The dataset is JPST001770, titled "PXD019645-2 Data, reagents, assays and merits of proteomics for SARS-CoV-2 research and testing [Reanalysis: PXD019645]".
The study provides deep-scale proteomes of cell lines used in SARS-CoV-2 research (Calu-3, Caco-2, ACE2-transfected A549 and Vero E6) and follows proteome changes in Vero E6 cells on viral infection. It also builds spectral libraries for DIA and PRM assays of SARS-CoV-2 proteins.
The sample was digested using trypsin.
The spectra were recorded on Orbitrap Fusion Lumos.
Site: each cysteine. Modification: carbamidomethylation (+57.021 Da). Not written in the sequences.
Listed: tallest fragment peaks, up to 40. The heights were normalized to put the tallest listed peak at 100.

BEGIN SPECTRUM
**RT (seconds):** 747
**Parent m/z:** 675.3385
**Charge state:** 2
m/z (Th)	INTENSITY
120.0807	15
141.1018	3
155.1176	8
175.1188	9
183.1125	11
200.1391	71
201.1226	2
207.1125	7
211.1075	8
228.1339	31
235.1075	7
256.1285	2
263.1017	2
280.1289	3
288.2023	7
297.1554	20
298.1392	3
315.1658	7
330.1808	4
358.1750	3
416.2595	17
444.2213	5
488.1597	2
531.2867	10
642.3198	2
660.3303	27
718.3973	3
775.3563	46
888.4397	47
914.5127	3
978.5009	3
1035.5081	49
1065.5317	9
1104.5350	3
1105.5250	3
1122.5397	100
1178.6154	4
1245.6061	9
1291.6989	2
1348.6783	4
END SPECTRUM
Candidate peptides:
1. NLSFLDEDQLR (99%)
Modified residues: none; Formula: C58H92N16O21; Matched intensity: 89%; Backbone bonds with an ion: 9 of 10; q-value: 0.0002; Neutral mass: 1348.662 Da
Interpreted peaks: 175.1188 -> y1, 288.2023 -> y2, 416.2595 -> y3, 531.2867 -> y4, 660.3303 -> y5, 775.3563 -> y6, 888.4397 -> y7, 1035.5081 -> y8, 1122.5397 -> y9, 228.1339 -> b2, 315.1658 -> b3, 642.3198 -> y5-18, 1104.5350 -> y9-18, 211.1075 -> b2-17, 297.1554 -> b3-18, 298.1392 -> b3-17, 444.2213 -> b4-18, 200.1391 -> a2, 183.1125 -> int(LS-18), 201.1226 -> int(LS), 207.1125 -> int(SF-28), 235.1075 -> int(SF), 488.1597 -> int(DEDQ), 120.0807 -> imm. F